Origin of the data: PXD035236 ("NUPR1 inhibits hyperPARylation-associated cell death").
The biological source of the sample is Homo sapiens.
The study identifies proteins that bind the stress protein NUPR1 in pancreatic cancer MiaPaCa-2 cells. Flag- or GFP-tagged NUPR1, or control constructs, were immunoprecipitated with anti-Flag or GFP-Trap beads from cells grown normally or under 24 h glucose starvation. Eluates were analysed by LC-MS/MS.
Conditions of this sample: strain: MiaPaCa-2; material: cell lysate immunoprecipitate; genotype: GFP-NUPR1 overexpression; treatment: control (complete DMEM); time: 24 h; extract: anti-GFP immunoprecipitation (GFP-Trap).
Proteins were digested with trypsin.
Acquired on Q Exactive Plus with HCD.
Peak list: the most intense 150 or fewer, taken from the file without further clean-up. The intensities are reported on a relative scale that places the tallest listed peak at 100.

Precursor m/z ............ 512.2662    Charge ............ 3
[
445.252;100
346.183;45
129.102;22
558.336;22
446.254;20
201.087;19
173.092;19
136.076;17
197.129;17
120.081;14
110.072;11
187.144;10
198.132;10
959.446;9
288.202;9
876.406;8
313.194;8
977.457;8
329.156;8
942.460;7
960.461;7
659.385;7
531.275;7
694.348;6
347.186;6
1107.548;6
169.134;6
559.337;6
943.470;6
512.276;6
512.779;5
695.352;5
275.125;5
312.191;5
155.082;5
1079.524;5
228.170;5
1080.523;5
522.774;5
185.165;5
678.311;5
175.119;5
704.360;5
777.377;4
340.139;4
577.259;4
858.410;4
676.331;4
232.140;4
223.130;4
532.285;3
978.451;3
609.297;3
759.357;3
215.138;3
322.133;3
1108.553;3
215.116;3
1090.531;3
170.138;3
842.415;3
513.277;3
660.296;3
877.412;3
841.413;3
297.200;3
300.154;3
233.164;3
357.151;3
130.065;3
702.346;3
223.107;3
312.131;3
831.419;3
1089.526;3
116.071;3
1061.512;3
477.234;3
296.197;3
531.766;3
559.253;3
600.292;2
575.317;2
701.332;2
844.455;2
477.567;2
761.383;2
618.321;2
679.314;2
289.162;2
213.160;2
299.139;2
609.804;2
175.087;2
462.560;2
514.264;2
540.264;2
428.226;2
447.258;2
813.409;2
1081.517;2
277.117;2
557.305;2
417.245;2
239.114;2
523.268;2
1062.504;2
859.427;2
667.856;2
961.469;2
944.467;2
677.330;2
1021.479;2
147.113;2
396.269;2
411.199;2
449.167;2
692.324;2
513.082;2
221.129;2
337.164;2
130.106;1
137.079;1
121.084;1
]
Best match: no peptide assigned
Measured neutral mass: 1533.777 Da